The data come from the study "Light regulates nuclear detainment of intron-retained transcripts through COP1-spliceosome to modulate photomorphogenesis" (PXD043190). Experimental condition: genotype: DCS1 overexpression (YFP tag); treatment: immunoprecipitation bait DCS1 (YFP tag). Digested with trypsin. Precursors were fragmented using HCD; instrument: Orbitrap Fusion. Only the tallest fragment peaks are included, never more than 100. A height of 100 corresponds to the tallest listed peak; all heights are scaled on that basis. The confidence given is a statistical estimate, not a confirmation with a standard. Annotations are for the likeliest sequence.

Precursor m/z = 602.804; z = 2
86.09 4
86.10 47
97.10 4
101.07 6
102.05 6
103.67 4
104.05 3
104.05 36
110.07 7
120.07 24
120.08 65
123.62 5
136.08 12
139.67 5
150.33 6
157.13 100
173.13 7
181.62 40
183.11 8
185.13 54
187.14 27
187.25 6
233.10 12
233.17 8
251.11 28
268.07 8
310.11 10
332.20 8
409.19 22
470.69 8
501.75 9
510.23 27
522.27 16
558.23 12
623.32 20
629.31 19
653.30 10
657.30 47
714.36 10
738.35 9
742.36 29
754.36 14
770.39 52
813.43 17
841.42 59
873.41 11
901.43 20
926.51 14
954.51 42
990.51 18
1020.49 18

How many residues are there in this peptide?
The peptide has 11 residues.

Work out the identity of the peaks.
m/z 157.13: a2
m/z 120.08: immonium F
m/z 841.42: b8
m/z 185.13: b2
m/z 86.10: immonium L/I
m/z 954.51: b9
m/z 104.05: immonium M
m/z 742.36: b7
m/z 251.11: y2
m/z 120.07: y1
m/z 409.19: internal GDHV
m/z 1020.49: y9
m/z 813.43: a8
m/z 754.36: y7-H2O
m/z 926.51: a9
m/z 233.10: y2-H2O
m/z 873.41: y8
m/z 714.36: a7
m/z 332.20: b3
m/z 110.07: immonium H
m/z 102.05: y1-H2O

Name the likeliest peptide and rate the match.
ALFTGDHVIMT (99%)

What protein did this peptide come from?
Uncharacterized protein AT4g33540 (T16L1.30, O81871), residues 287 to 297 (other genes whose proteins hold it: 3).

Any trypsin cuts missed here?
None present.

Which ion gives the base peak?
For m/z 157.13, the assignment is a2: the first 2 residues (AL), charge 1+, minus CO.